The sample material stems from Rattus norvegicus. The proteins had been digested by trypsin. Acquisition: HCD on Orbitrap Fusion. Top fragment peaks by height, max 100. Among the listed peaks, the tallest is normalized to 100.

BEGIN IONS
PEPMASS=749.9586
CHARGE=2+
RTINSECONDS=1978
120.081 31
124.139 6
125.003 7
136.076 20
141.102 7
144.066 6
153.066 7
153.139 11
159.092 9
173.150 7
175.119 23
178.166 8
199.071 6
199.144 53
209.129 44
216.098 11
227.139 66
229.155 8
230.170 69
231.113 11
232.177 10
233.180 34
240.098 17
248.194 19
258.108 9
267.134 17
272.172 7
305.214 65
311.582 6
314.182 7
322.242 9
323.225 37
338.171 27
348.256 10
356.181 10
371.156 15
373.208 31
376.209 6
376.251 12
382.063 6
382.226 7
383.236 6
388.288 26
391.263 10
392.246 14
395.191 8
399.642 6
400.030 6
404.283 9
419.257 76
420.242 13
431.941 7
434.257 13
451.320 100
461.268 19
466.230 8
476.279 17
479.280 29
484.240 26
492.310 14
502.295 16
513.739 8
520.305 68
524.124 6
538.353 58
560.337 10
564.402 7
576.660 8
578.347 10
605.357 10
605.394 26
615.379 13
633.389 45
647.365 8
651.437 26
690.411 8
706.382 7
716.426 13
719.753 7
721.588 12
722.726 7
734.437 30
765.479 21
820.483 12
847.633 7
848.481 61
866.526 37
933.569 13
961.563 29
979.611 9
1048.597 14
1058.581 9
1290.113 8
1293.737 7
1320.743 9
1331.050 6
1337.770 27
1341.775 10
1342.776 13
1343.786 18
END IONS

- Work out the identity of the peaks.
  [(305.214, "intact tag"), (391.263, "a1"), (419.257, "b1"), (451.320, "y1"), (492.310, "a2"), (502.295, "b2-H2O"), (520.305, "b2"), (538.353, "y2"), (605.394, "a3"), (615.379, "b3-H2O"), (633.389, "b3"), (651.437, "y3"), (716.426, "b4-H2O"), (734.437, "b4"), (765.479, "y4"), (820.483, "a5"), (848.481, "b5"), (866.526, "y5"), (933.569, "a6"), (961.563, "b6"), (979.611, "y6"), (1048.597, "b7")]

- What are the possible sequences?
  [TMTpro]-NTITNLSK[TMTpro] (confidence 99%)

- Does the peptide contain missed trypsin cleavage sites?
  None present.

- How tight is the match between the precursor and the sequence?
  We calculate m/z 749.9579, so the error is +1.0 ppm.